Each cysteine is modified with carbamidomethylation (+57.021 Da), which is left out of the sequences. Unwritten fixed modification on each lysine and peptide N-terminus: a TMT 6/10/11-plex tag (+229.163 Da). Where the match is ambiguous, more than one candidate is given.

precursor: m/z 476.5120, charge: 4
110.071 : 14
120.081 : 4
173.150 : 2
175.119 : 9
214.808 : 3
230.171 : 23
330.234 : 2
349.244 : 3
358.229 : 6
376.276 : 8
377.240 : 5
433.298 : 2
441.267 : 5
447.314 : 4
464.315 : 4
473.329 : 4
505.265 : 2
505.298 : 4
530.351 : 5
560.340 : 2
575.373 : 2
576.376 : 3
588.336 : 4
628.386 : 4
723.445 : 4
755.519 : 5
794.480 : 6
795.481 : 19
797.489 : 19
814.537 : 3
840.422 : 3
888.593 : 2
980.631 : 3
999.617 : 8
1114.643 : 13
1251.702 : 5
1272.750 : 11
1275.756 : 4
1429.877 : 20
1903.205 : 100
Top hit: QM[+15.9949]FHDALREPGK 99%
Modified residues: oxidation on M2
Theoretical neutral mass: 1902.0187 Da
Mass error: +0.1 ppm
Share of listed intensity explained: 36%
Bond coverage: 8 of 11
Protein's organism: Homo sapiens
Peak identities:
m/z 376.28: y1+
m/z 433.30: y2+
m/z 530.35: y3+
m/z 999.62: y7+
m/z 1114.64: y8+
m/z 1251.70: y9+
m/z 358.23: b1+
m/z 505.27: b2+
m/z 797.49: y5-H2O+
m/z 441.27: b2-CH4SO+
m/z 588.34: b3-CH4SO+
m/z 840.42: b5-CH4SO+
m/z 330.23: a1+
m/z 110.07: immonium H
m/z 120.08: immonium F
m/z 230.17: whole tag

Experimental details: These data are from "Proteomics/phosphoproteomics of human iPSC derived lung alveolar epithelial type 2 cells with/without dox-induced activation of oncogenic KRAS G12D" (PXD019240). Taxonomy: Homo sapiens. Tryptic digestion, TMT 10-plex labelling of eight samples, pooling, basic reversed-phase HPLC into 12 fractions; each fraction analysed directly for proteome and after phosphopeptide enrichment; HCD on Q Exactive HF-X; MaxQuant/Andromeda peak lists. Sample conditions: strain: iPSC line with NKX2-1 GFP and SFTPC tdTomato reporters; material: iPSC-derived alveolar epithelial type 2 cells; genotype: doxycycline-inducible KRAS G12D in AAVS1; extract: whole proteome; tmt mix: doxycycline vs vehicle. The proteins had been digested by trypsin. Mass spectrometer: Q Exactive HF-X. These are deconvoluted peaks, so an ion of higher charge, the precursor included, can appear at its 1+ m/z.